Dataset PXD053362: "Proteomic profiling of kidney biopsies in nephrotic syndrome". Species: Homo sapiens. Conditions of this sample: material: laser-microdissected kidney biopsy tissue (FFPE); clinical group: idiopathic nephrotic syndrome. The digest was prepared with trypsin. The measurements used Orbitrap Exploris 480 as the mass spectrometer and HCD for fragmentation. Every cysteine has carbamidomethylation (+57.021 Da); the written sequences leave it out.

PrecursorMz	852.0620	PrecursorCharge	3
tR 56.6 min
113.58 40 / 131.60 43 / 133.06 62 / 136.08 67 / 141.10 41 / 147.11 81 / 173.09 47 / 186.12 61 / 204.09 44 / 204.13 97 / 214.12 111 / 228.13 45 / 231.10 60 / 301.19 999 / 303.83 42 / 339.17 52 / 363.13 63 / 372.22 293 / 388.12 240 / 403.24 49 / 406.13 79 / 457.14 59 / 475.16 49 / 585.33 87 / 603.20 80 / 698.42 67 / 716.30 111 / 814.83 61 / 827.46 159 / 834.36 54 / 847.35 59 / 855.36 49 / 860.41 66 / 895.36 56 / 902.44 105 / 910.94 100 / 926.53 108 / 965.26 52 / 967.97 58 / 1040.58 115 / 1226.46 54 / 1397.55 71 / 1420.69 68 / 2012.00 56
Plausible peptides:
  EEM[Oxidation]SQLTGQNSGDVNVEINVAPGK with a sodium ion in place of a proton (+21.982 Da); the site is not settled 90%
Taxon: Homo sapiens
Fragment matches:
- 147.11: y1
- 204.13: y2
- 301.19: y3
- 372.22: y4
- 585.33: y6
- 698.42: y7
- 827.46: y8
- 926.53: y9
- 1040.58: y10
- 1420.69: y14
- 860.41: y17²⁺
- 910.94: y18²⁺
- 406.13: b3
- 186.12: y2-H2O
- 902.44: y18-NH3²⁺
- 388.12: b3-H2O
- 475.16: b4-H2O
- 603.20: b5-H2O
- 716.30: b6-H2O
- 1397.55: b13-H2O
- 231.10: a2
- 214.12: internal VN
- 228.13: internal IN
- 363.13: internal M[Oxidation]SQ